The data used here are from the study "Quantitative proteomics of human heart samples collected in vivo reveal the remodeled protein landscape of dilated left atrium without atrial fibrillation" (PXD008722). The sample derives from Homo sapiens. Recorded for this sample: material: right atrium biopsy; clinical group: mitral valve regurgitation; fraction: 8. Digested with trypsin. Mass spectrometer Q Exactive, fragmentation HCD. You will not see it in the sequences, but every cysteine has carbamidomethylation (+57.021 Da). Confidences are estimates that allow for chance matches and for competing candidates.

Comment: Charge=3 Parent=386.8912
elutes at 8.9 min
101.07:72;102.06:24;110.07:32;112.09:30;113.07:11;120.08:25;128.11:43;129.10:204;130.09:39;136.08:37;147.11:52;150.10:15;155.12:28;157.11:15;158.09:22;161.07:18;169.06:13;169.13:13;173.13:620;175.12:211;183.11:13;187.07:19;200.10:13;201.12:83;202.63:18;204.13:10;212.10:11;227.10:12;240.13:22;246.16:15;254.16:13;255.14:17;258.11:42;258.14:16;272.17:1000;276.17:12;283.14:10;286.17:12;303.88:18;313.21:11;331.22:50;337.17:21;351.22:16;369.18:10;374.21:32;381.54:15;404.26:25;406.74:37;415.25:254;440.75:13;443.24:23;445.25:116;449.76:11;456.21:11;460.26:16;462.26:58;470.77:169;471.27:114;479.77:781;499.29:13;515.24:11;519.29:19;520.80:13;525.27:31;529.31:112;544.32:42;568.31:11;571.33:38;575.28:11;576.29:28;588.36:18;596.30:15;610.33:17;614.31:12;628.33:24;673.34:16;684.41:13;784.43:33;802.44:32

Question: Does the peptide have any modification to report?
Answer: None to report.

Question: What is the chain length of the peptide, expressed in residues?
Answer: It contains 10 residues.

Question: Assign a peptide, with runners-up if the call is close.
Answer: TVEGALKERR
P(correct): 99%
Lower-ranked matches: none in contention

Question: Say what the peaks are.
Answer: 479.77 (y8^2), 173.13 (a2), 415.25 (y7^2), 175.12 (y1), 470.77 (y8-H2O^2), 471.27 (y8-NH3^2), 529.31 (y9^2), 201.12 (b2), 331.22 (y2), 258.11 (int EGA), 571.33 (y4-NH3), 406.74 (y7-NH3^2), 112.09 (immonium R-NH3), 102.06 (immonium E), 443.24 (y3-NH3), 158.09 (y1-NH3), 240.13 (int KE-H2O), 187.07 (int EG), 588.36 (y4), 351.22 (y5^2), 258.14 (int KE), 460.26 (y3), 157.11 (y1-H2O), 520.80 (y9-NH3^2), 183.11 (b2-H2O), 684.41 (y5-NH3), 169.06 (int EG-H2O), 286.17 (y4-NH3^2), 313.21 (y2-H2O), 369.18 (b4-H2O)

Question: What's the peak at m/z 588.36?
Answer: For m/z 588.36, the assignment is y4: the last 4 residues (KERR), charge 1+.

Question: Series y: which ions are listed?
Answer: y1, y2, y3, y4, y5, y7, y8 and y9.